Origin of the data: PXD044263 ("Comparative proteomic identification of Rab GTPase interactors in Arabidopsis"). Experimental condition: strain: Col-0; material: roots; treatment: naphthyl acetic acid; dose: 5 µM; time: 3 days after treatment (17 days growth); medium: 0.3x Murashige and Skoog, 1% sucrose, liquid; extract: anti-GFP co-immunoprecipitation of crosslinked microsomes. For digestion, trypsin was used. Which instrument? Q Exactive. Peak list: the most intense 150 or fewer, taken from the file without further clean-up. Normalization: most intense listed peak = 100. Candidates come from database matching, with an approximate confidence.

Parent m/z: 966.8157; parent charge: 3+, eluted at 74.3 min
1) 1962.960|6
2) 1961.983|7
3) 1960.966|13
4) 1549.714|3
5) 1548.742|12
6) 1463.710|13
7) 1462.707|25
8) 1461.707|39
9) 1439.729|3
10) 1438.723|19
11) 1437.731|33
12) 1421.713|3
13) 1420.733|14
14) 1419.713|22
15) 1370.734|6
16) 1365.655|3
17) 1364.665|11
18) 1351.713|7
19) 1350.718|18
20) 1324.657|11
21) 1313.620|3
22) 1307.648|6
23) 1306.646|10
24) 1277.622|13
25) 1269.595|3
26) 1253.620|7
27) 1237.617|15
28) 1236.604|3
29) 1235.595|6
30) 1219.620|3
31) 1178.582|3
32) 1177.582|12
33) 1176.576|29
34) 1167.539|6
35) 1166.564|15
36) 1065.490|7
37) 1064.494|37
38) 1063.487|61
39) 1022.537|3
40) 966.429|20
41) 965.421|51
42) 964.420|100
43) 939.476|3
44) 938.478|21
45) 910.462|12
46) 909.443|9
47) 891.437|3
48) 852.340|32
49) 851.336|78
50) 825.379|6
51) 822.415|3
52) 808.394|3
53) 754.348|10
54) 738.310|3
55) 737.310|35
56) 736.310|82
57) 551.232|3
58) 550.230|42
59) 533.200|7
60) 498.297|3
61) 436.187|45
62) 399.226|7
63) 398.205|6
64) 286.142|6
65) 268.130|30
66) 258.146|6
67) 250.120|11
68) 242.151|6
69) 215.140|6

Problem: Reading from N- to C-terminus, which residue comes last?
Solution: Lysine, symbol K.

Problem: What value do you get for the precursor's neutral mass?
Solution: The calculation (m/z − 1.00728) × 3 returns 2897.425 Da.

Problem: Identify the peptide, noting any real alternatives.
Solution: IAGSSLTGNHPTTLSPSTLVLDWNC[+57.0215]EK (prob. 0.99)

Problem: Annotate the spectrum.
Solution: 215.14 -> internal LT, 242.15 -> b3, 258.15 -> y2-H2O, 268.13 -> internal PST-H2O, 286.14 -> internal PST, 398.21 -> b5-H2O, 399.23 -> internal TLSP, 436.19 -> y3, 533.20 -> y4-NH3, 550.23 -> y4, 551.23 -> y4 isotope, 736.31 -> y5, 737.31 -> y5 isotope, 738.31 -> y5 2nd isotope, 822.42 -> y14-H2O++, 851.34 -> y6, 852.34 -> y6 isotope, 938.48 -> b10, 939.48 -> b10 isotope, 964.42 -> y7, 965.42 -> y7 isotope, 966.43 -> y7 2nd isotope, 1063.49 -> y8, 1064.49 -> y8 isotope, 1065.49 -> y8 2nd isotope, 1176.58 -> y9, 1177.58 -> y9 isotope, 1178.58 -> y9 2nd isotope, 1219.62 -> b13-H2O, 1237.62 -> b13, 1277.62 -> y10, 1350.72 -> b14, 1351.71 -> b14 isotope, 1364.67 -> y11, 1419.71 -> b15-H2O, 1437.73 -> b15, 1438.72 -> b15 isotope, 1439.73 -> b15 2nd isotope, 1461.71 -> y12, 1462.71 -> y12 isotope, 1463.71 -> y12 2nd isotope, 1548.74 -> y13, 1960.97 -> y17, 1961.98 -> y17 isotope

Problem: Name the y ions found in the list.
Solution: y3, y4, y5, y6, y7, y8, y9, y10, y11, y12, y13 and y17.

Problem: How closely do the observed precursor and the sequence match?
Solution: The m/z calculates to 966.8149, so the error is +0.8 ppm.

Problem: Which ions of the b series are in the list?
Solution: b3, b10, b13, b14 and b15.